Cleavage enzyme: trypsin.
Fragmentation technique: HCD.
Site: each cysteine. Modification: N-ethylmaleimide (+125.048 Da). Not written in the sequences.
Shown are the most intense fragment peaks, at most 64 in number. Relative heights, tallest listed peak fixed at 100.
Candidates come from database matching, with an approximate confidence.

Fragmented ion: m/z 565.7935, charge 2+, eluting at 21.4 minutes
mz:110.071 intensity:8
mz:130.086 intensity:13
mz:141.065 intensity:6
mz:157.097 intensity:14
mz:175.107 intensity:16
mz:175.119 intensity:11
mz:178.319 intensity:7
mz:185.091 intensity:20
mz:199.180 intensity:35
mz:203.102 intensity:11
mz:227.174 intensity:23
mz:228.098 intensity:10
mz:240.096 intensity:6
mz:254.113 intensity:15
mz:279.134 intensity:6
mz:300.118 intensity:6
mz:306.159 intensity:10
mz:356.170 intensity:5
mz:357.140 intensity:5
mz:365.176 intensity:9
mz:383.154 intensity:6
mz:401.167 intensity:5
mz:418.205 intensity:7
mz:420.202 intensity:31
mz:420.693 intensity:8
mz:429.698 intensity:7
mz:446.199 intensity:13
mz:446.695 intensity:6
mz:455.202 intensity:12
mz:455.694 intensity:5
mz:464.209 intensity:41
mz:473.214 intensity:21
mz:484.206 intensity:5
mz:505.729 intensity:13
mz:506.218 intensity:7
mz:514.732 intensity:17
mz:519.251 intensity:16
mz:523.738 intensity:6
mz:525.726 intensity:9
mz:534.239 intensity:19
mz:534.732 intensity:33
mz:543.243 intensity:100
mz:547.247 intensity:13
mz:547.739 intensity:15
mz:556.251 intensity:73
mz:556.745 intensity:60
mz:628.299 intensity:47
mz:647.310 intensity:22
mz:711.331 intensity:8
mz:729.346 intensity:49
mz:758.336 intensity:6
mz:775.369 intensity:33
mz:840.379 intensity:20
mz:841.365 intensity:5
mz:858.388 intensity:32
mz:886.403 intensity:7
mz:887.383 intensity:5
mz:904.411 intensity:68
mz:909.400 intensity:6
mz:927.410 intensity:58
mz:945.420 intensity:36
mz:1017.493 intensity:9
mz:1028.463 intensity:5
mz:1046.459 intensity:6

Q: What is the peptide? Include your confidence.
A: {"LLEQQTNER": "near certain"}

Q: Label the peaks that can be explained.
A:
| m/z | ion |
|---|---|
| 175.119 | y1 |
| 199.180 | a2 |
| 227.174 | b2 |
| 418.205 | y3 |
| 519.251 | y4 |
| 647.310 | y5 |
| 758.336 | y6-NH3 |
| 775.369 | y6 |
| 886.403 | y7-H2O |
| 887.383 | y7-NH3 |
| 904.411 | y7 |
| 1017.493 | y8 |